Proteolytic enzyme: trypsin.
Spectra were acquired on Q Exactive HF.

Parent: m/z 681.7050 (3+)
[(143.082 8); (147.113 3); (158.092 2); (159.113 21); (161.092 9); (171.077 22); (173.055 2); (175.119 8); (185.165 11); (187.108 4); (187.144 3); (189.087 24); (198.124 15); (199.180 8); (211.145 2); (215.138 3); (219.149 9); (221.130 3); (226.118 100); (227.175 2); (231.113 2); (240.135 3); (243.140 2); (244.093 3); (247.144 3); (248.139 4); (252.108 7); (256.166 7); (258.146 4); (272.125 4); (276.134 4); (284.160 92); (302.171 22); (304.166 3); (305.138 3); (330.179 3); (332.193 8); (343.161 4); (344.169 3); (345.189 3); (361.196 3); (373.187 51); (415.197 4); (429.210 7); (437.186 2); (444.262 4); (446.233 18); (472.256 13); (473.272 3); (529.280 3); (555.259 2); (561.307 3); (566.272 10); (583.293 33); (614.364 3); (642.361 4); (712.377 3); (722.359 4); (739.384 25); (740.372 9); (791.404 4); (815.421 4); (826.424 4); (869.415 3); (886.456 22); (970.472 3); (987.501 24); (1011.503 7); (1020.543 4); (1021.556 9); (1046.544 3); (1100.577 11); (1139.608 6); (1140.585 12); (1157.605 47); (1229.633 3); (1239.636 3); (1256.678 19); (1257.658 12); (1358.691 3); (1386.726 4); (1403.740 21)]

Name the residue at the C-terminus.
K (lysine).

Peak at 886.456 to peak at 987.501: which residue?
Taking the difference yields 101.045, in agreement with threonine (T), residue mass 101.048.

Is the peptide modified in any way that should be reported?
No.

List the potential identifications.
STILPQFVGLTFGVHNGQK
Est. probability: 99%
Lower-ranked matches: none close

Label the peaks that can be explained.
147.113 = y1, 161.092 = a2, 171.077 = b2-18, 187.144 = TI-28 internal, 189.087 = b2, 198.124 = PQ-28 internal, 199.180 = IL-28 internal, 211.145 = LP internal, 215.138 = TI internal, 219.149 = FV-28 internal, 226.118 = PQ internal, 227.175 = IL internal, 247.144 = FV internal, 248.139 = QF-28 internal, 252.108 = HN internal, 258.146 = y2-17, 276.134 = QF internal, 284.160 = b3-18, 302.171 = b3, 304.166 = FVG internal, 332.193 = y3, 373.187 = PQF internal, 429.210 = y4-17, 437.186 = HNGQ internal, 446.233 = y4, 472.256 = PQFV internal, 529.280 = PQFVG internal, 566.272 = y5-17, 583.293 = y5, 642.361 = PQFVGL internal, 722.359 = y7-17, 739.384 = y7, 886.456 = y8, 970.472 = y9-17, 987.501 = y9, 1100.577 = y10, 1140.585 = y11-17, 1157.605 = y11, 1239.636 = y12-17, 1256.678 = y12, 1386.726 = y13-17, 1403.740 = y13